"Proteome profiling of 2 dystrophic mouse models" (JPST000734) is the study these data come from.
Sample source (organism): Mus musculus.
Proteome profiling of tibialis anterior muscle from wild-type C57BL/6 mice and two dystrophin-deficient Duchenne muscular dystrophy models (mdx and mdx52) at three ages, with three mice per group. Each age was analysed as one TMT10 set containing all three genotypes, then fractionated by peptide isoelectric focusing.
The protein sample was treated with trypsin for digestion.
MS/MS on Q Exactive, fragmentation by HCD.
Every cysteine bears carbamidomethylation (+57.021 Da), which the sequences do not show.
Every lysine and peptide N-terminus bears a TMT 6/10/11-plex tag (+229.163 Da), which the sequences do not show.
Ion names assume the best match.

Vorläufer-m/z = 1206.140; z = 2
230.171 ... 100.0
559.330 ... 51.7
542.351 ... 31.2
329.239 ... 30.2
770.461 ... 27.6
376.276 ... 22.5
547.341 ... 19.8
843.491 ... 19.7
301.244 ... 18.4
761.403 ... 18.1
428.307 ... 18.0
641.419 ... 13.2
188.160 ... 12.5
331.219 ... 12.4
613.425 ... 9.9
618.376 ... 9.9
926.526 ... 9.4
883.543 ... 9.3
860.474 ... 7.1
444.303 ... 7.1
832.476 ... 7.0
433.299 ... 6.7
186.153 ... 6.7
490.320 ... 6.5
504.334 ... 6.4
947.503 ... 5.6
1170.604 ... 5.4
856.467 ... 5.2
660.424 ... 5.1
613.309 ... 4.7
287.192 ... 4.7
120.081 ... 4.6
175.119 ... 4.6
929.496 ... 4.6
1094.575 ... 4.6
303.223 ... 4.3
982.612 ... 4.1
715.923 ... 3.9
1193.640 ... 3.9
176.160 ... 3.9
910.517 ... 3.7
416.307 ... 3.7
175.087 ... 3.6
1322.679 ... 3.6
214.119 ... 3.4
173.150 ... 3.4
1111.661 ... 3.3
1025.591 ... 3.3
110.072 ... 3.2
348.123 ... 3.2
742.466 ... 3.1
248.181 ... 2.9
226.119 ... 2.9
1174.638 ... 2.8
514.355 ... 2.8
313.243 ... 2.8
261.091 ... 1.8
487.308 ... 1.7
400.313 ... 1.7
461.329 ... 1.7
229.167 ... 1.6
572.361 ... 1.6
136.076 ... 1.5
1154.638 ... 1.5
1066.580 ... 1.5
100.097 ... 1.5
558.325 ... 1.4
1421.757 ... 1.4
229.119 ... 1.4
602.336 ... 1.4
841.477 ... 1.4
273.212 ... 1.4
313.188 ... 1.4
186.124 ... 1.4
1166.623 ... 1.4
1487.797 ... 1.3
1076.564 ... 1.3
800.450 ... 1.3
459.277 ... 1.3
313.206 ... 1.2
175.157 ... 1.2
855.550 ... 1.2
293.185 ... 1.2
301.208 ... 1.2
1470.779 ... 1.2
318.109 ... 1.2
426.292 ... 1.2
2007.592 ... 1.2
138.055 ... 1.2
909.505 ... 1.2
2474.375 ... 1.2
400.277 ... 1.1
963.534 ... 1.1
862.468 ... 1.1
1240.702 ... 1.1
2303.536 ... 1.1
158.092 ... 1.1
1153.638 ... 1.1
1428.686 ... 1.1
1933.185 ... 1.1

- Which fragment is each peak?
  tag ion 230.17
b3 559.33
y1 376.28
y5 843.49
b4 761.40
b1 331.22
y3 618.38
y6-CH4SO 926.53
b5 860.47
b2 444.30
a5 832.48
y2 504.33
b6 947.50
Imm-F 120.08
b6-H2O 929.50
b7 1094.58
a1 303.22
b8 1193.64
a2 416.31
b9 1322.68
y7-CH4SO 1025.59
y2-NH3 487.31
y8-CH4SO 1154.64
a7 1066.58
b10 1421.76
b7-H2O 1076.56
b2-H2O 426.29

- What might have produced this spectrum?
  TIDW(ox)VSFVEVM(ox)PQNQK
Chance of being right: 90%